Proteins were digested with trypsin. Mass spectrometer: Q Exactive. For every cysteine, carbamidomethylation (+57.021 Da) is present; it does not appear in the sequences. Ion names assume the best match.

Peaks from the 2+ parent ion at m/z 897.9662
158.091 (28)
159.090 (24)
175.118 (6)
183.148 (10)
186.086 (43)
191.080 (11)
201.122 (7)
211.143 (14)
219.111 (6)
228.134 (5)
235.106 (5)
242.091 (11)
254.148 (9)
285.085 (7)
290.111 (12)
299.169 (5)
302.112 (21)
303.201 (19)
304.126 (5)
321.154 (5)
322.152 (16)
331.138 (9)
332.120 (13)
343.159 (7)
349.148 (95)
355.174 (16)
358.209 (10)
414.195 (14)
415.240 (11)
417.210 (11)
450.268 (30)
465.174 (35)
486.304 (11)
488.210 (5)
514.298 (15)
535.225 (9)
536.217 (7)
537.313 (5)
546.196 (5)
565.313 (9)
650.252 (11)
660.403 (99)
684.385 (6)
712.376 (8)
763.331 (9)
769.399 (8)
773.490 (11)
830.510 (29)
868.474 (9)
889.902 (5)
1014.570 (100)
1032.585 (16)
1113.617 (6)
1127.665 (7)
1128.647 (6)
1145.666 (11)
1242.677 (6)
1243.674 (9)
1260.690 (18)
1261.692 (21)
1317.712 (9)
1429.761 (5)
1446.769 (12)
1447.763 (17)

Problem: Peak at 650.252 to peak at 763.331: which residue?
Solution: The gap amounts to 113.079; the matching residue is leucine or isoleucine (L/I) at residue mass 113.084.

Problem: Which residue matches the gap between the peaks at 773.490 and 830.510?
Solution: Delta = 57.020; match: glycine (G) (residue mass 57.021).

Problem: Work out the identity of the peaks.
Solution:
303.201,y3 +GVK
450.268,y4 +F
660.403,y6 +PL
773.490,y7 +L
830.510,y8 +G
1032.585,y9 +W[+15.9949]
1145.666,y10 +L
1260.690,y11 +D
1446.769,y12 +W
186.086,b2 +NA
349.148,b3 +Y
535.225,b4 +W
650.252,b5 +D
763.331,b6 +L
1128.647,y10-NH3
1242.677,y11-H2O
1243.674,y11-NH3
331.138,b3-H2O
332.120,b3-NH3
158.091,a2
321.154,a3
183.148,int LP-CO
211.143,int LP
235.106,int AY
302.112,int WD
358.209,int PLF
465.174,int YWD
488.210,int DLW[+15.9949]G
514.298,int PLFGV
159.090,imm W
1261.692,y11 M+1
1447.763,y12 M+1

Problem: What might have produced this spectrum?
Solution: NAYWDLW[+15.9949]GLPLFGVK
Confidence: 90%

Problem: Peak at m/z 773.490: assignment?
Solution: It is y7 at m/z 773.490: the last 7 residues (LPLFGVK), charge 1+.

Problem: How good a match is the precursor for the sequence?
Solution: m/z calculated: 897.9643. Resulting error: +2.1 ppm.